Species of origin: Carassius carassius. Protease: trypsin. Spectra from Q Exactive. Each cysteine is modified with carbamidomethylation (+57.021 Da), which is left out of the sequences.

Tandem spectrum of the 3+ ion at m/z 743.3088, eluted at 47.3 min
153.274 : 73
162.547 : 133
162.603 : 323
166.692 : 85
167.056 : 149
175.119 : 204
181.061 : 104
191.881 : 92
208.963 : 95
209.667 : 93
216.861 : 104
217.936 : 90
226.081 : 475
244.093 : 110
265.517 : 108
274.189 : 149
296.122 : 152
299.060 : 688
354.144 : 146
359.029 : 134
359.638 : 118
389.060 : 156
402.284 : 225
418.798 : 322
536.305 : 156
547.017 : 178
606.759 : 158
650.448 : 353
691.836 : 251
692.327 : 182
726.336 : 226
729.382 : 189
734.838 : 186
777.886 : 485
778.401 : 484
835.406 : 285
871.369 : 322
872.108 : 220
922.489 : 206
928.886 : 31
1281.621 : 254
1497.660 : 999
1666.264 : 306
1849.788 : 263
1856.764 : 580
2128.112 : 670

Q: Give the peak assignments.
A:
175.119 → y1 +R
274.189 → y2 +V
402.284 → y3 +K
922.489 → y7
1281.621 → y10 +EDD
691.836 → y11++ +T
1497.660 → y12 +D
871.369 → y14++ +DE
1856.764 → y15 +D
928.886 → y15++
244.093 → b2 +EN
226.081 → b2-H2O
354.144 → b3-H2O

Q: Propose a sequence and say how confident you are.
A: ENQDDEDTEDDEDLYKVR
Estimated confidence: 99%